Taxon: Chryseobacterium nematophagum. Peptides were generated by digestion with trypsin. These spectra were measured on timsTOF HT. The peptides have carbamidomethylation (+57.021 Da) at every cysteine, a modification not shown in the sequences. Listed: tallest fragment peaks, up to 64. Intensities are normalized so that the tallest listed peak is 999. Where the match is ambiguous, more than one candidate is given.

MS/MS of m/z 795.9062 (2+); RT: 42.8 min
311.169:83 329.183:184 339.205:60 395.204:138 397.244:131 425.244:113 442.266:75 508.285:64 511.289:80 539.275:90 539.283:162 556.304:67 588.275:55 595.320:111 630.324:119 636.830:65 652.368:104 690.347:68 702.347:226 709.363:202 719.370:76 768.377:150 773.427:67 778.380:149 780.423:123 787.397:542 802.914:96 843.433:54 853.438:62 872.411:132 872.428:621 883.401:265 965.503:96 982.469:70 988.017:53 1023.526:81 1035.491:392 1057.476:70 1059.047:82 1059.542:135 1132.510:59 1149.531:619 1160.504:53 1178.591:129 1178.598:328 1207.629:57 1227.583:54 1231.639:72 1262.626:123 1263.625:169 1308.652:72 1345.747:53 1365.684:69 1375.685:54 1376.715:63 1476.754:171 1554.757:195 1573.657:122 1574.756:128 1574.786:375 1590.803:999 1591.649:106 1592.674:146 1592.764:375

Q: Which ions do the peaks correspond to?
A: 395.20 y3 +GYR; 508.29 y4 +L; 595.32 y5 +S; 709.36 y6 +N; 872.43 y7 +Y; 1035.49 y8 +Y; 1149.53 y9 +N; 1262.63 y10 +I; 1375.69 y11 +L; 329.18 b3 +QSL; 442.27 b4 +I; 556.30 b5 +N; 719.37 b6 +Y; 1132.51 y9-NH3; 311.17 b3-H2O; 425.24 b4-NH3; 539.28 b5-NH3; 702.35 b6-NH3; 1178.59 b10-H2O; 787.40 p-NH3(2+); 1263.63 y10+i

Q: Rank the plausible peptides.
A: QSLINYYNSLGYR
Conf.: 99%

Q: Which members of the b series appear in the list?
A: b3, b4, b5 and b6.

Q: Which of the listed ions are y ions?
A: y3, y4, y5, y6, y7, y8, y9, y10 and y11.

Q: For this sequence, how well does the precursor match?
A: The calculated m/z comes out at 795.8992, for an error of +8.8 ppm.

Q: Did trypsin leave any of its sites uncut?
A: It has none.